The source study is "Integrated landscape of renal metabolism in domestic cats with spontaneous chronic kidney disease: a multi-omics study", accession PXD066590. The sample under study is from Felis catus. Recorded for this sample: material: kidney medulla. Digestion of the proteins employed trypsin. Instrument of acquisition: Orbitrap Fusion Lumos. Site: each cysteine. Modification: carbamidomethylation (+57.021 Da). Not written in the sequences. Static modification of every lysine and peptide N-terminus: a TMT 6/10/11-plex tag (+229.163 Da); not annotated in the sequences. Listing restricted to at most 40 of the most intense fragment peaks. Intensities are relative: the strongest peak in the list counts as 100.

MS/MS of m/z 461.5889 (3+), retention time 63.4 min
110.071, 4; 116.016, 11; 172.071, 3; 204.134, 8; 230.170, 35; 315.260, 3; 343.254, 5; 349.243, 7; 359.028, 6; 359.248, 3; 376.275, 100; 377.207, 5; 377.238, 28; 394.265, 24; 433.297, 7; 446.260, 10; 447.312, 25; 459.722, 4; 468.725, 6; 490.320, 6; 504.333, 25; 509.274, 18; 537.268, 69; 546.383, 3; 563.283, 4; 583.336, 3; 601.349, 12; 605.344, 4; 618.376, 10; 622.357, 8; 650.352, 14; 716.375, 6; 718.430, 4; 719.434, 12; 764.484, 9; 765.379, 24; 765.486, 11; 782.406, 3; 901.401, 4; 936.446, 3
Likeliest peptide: FCLDNGAK - 0.99
Precursor mass error: +1.4 ppm | Bond coverage: 7 of 7 | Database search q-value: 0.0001 | Taxon: Felis catus | Precursor neutral mass: 1381.745 Da | Residues the ladder does not order: none
Identified fragments:
172.071 → int NG
230.170 → whole tag
349.243 → a1
359.248 → y1-NH3
376.275 → y1
377.238 → b1
447.312 → y2
504.333 → y3
509.274 → a2
537.268 → b2
601.349 → y4-NH3
618.376 → y4
622.357 → a3
650.352 → b3
716.375 → y5-NH3
765.379 → b4
936.446 → b6